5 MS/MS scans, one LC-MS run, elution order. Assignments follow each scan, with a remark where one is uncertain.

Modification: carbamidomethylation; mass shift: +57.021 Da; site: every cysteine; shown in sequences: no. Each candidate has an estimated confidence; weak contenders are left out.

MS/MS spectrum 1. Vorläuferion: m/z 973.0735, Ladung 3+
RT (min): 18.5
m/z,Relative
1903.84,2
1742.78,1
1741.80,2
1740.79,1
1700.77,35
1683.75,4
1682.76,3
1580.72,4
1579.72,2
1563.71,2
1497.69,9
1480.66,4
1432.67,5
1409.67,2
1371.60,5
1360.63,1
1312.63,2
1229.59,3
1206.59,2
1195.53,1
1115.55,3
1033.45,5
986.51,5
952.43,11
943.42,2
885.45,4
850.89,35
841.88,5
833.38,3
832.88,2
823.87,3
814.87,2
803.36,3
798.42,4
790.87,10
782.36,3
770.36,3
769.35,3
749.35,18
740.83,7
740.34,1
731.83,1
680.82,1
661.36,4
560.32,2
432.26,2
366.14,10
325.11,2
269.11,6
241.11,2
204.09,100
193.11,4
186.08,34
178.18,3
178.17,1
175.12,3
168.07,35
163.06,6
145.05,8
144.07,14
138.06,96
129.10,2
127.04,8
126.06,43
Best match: HMN[Glycan:HexNAc3Hex5]ETSHTQGSLR (0.90)
PTMs: an N-glycan of composition HexNAc3Hex5 on N3
Precursor mass error: +6.0 ppm
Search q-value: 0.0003
Explained peaks:
HexNAc 204.09
HexNAc fragment 138.06
Y1 1700.77
HexNAc-2H2O 168.07
Y1^2+ 850.89
HexNAc-H2O 186.08
Y0^2+ 749.35
HexNAc fragment 144.07
Y2^2+ 952.43
HexHexNAc 366.14
Y0 1497.69
b2 269.11
y9 986.51
Y3^2+ 1033.45
y6 661.36
y8 885.45
y7 798.42
y10 1115.55
y11 1229.59
y1 175.12
Y2 1903.84
y5 560.32
a2 241.11
y4 432.26
y12 1360.63
y12^2+ 680.82

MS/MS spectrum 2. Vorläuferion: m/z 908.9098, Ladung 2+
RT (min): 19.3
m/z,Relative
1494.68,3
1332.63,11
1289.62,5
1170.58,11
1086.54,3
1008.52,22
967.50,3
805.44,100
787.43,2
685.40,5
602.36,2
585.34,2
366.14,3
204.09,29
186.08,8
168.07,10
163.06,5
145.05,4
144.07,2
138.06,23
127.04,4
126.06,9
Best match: no peptide assigned

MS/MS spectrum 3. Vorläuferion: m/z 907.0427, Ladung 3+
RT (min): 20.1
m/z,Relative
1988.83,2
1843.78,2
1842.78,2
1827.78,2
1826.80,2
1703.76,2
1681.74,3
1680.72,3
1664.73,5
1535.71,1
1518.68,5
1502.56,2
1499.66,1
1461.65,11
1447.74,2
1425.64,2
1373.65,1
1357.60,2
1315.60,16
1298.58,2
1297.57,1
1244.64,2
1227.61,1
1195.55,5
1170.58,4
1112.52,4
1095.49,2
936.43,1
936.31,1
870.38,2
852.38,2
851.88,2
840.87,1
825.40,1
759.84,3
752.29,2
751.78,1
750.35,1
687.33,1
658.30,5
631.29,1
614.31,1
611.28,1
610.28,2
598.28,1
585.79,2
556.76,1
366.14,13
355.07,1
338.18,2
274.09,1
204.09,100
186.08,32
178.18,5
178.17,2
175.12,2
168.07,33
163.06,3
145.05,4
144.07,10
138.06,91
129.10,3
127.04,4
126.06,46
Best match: KN[Glycan:HexNAc4Hex4Fuc1]ASNMEYR (0.90)
PTMs: an N-glycan of composition HexNAc4Hex4Fuc1 on N2
Precursor mass error: +4.2 ppm
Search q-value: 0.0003
Explained peaks:
HexNAc 204.09
HexNAc fragment 138.06
HexNAc-2H2O 168.07
HexNAc-H2O 186.08
Y1 1315.60
HexHexNAc 366.14
Y1+Fuc 1461.65
HexNAc fragment 144.07
Y2 1518.68
Y1^2+ 658.30
Y2+Fuc 1664.73
Y0 1112.52
Y2^2+ 759.84
Y3 1680.72
y7-H2O 852.38
Y4 isotope 1843.78
y7 870.38
y2 338.18
y1 175.12
Y4 1842.78
Y3^2+ 840.87
y4 598.28
Y0^2+ 556.76

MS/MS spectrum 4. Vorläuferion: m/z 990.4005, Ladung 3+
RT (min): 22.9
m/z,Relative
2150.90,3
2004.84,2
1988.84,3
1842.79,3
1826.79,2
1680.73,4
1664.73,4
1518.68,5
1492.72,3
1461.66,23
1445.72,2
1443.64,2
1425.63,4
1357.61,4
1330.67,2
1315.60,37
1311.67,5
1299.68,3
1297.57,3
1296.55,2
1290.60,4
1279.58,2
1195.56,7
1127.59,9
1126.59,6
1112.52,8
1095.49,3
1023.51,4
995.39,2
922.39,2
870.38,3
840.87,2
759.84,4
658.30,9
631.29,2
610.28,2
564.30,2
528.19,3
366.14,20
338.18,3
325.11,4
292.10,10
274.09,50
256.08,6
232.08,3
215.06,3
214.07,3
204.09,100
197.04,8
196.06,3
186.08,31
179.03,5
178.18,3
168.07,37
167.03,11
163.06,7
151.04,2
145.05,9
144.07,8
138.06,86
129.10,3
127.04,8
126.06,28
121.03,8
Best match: KN[Glycan:HexNAc3Hex5Fuc1NeuAc1]ASNMEYR (0.90)
PTMs: an N-glycan of composition HexNAc3Hex5Fuc1NeuAc1 on N2
Precursor mass error: +5.4 ppm
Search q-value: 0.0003
Explained peaks:
HexNAc 204.09
HexNAc fragment 138.06
NeuAc-H2O 274.09
Y1 1315.60
HexNAc-2H2O 168.07
HexNAc-H2O 186.08
Y1+Fuc 1461.66
HexHexNAc 366.14
NeuAc 292.10
Y1^2+ 658.30
HexNAc fragment 144.07
Y0 1112.52
Y2 1518.68
Y2^2+ 759.84
Y3 1680.73
Y2+Fuc 1664.73
y2 338.18
Y4 1842.79
y7 870.38
Hex2HexNAc 528.19
Y5 2004.84
Y3^2+ 840.87

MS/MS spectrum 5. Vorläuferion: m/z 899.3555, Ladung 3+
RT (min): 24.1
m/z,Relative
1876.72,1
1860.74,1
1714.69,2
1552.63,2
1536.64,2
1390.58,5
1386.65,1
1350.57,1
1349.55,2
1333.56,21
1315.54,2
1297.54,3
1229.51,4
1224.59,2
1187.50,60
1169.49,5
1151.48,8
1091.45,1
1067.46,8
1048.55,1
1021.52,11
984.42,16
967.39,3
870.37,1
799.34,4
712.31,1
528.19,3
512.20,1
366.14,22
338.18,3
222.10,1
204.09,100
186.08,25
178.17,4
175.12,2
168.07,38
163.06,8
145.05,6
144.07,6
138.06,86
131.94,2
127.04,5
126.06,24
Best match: NASNMEYR, glycosylated (about 1712 Da of glycan, composition uncertain) (0.90)
Explained peaks:
HexNAc 204.09
HexNAc fragment 138.06
Y1 1187.50
HexNAc-2H2O 168.07
HexNAc-H2O 186.08
HexHexNAc 366.14
Y1+Fuc 1333.56
Y0 984.42
HexNAc fragment 144.07
Y2 1390.58
y6 799.34
y2 338.18
Hex2HexNAc 528.19
Y3 1552.63
Y4 1714.69
Y2+Fuc 1536.64
y1 175.12
y7 870.37
HexHexNAcFuc 512.20
Y5 1876.72
y5 712.31

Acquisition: Sample details: organism: Mus musculus; material: brain; treatment: untreated; extract: MAX glycopeptide enrichment. The digest was prepared with trypsin. These are HCD spectra acquired on Orbitrap Fusion Lumos.